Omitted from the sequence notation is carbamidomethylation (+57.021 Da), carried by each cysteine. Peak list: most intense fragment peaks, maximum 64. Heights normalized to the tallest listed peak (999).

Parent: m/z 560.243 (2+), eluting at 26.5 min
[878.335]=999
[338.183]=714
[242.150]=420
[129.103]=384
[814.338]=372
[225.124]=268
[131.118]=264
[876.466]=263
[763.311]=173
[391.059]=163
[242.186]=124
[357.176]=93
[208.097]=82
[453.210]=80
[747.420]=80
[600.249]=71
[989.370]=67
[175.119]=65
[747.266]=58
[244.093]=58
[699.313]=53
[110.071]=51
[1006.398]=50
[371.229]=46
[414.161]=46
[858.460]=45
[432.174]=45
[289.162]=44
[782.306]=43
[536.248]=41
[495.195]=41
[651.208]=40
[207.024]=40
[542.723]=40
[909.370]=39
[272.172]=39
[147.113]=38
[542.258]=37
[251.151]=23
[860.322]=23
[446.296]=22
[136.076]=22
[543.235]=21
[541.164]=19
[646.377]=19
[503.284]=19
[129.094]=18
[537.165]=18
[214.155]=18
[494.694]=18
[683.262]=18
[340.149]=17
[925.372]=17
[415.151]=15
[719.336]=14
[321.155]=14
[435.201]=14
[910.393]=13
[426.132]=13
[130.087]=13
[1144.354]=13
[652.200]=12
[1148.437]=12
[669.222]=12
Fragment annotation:
y1	175.119
y2	338.183
y3	453.210
y4	600.249
y5	763.311
y6	878.335
y7	1006.398
b2	242.150
b3	357.176
b6	782.306
y2-17	321.155
y3-18	435.201
y4-64	536.248
y5-64	699.313
y6-64	814.338
y6-18	860.322
y7-17	989.370
y7-18^2	494.694
y7-17^2	495.195
b2-17	225.124
b3-17	340.149
a2	214.155
int. QD	244.093
int. DYM[+15.9949]	426.132
int. DYM[+15.9949]D	541.164
immonium Y	136.076
Top hit: LQDYM[+15.9949]DYR [99%]
Mods: oxidation on M5
Elemental formula: C48H70N12O17S
Theoretical neutral mass: 1118.4703 Da
Explained intensity: 63%
From protein: Chromodomain-helicase-DNA-binding protein 1-like (CHD1L, Q86WJ1)
Position in protein: 379-386
Species: Homo sapiens

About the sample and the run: The biological source of the sample is Homo sapiens. Fragmentation = HCD.